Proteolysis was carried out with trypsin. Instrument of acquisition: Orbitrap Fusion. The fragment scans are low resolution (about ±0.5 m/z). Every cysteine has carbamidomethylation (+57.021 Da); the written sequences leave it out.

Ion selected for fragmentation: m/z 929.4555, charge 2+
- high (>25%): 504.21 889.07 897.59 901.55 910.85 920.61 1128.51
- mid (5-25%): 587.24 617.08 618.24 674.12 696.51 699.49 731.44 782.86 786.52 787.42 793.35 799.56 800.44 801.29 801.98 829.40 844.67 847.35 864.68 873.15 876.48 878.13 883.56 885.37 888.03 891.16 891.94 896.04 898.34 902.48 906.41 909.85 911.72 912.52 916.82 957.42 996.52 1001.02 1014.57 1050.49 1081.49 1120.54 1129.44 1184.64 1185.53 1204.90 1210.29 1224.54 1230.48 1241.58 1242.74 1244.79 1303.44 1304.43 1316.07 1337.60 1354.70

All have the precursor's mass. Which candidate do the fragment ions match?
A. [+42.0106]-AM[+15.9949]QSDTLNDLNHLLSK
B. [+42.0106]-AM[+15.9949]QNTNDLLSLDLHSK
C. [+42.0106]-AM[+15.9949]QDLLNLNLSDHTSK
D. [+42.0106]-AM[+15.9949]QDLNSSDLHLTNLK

The answer is C.

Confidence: 99%
Fragment matches:
  587.24 y5
  674.12 y6
  901.55 y8
  1014.57 y9
  1128.51 y10
  1241.58 y11
  1354.70 y12
  799.56 y14^2+
  873.15 y15^2+
  504.21 b4
  617.08 b5
  957.42 b8
  1184.64 b10
  996.52 y9-18
  1337.60 y12-17
  920.61 p-18^2+
  902.48 y8 13C
  1129.44 y10 13C
  1185.53 b10 13C
  1242.74 y11 13C